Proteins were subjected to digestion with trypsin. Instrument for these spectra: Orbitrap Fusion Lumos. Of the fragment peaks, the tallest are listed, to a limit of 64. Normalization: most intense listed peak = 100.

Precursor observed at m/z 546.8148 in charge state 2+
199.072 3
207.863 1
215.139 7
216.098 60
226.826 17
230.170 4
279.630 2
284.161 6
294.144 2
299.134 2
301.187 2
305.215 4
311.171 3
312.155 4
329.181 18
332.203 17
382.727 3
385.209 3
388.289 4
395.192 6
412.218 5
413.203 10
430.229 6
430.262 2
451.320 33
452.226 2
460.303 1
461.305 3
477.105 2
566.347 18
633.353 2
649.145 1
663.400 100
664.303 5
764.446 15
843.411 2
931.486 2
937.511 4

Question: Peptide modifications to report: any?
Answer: The answer is yes: a TMTpro tag on K7.

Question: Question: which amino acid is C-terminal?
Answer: K = lysine.

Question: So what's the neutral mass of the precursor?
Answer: 1091.615 Da, the result of (m/z minus 1.00728) times 2.

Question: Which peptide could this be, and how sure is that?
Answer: TNLTPDK(tmtpro) (prob. 0.99)

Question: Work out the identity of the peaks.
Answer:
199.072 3 b2-NH3
207.863 1 unassigned
215.139 7 internal LT
216.098 60 b2
226.826 17 unassigned
230.170 4 unassigned
279.630 2 unassigned
284.161 6 unassigned
294.144 2 unassigned
299.134 2 unassigned
301.187 2 a3
305.215 4 tag ion
311.171 3 b3-H2O
312.155 4 b3-NH3
329.181 18 b3
332.203 17 unassigned
382.727 3 y4^2+
385.209 3 unassigned
388.289 4 unassigned
395.192 6 unassigned
412.218 5 b4-H2O
413.203 10 b4-NH3
430.229 6 b4
430.262 2 y5-H2O^2+
451.320 33 y1
452.226 2 unassigned
460.303 1 unassigned
461.305 3 unassigned
477.105 2 unassigned
566.347 18 y2
633.353 2 unassigned
649.145 1 unassigned
663.400 100 y3
664.303 5 unassigned
764.446 15 y4
843.411 2 unassigned
931.486 2 unassigned
937.511 4 unassigned

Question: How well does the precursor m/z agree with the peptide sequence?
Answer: Error +0.3 ppm vs. calculated m/z 546.8146.